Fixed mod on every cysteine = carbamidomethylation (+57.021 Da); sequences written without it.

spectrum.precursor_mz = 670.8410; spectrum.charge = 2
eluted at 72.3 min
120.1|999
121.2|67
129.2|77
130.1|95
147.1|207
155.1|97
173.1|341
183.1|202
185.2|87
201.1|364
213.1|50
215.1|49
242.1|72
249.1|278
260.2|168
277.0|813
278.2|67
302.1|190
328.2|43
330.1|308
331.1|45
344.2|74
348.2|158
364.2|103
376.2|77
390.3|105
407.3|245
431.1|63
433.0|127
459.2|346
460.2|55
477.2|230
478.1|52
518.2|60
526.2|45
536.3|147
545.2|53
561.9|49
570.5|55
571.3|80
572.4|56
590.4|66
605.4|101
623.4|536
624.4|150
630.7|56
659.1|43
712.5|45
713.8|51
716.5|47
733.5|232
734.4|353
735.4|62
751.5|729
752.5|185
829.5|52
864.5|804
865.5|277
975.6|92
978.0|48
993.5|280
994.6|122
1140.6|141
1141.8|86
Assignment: EAFEIQSEFLK
Probability: 99%
Chemical formula: C62H93N13O20
Monoisotopic mass: 1339.6660 Da
Cleavages seen: 9 of 10
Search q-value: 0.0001
Residues whose order the peaks leave open: E1-A2
Interpreted peaks: [(120.1, "Imm-F"), (864.5, "y7"), (751.5, "y6"), (623.4, "y5"), (201.1, "b2"), (459.2, "b4-H2O"), (173.1, "a2"), (330.1, "b3-H2O"), (993.5, "y8"), (865.5, "y7 M+1"), (407.3, "y3"), (733.5, "y6-H2O"), (477.2, "b4"), (147.1, "y1"), (183.1, "b2-H2O"), (752.5, "y6 M+1"), (260.2, "y2"), (348.2, "b3"), (624.4, "y5 M+1"), (536.3, "y4"), (1140.6, "y9"), (433.0, "y7++"), (994.6, "y8 M+1"), (390.3, "y3-NH3"), (130.1, "y1-NH3"), (975.6, "y8-H2O"), (1141.8, "y9 M+1"), (571.3, "y9++"), (129.2, "y1-H2O"), (376.2, "y6++"), (590.4, "b5"), (518.2, "y4-H2O"), (478.1, "b4 M+1"), (561.9, "y9-H2O++")]

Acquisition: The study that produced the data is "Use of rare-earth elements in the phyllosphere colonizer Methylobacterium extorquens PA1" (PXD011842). Taxonomy: Methylorubrum extorquens PA1. Sample conditions: strain: PA1; material: bacterial cells; setting: in planta (Arabidopsis thaliana phyllosphere). For digestion, trypsin was used. Acquired on Orbitrap Fusion with HCD. Fragment masses are of low resolution, good to about 0.5 m/z.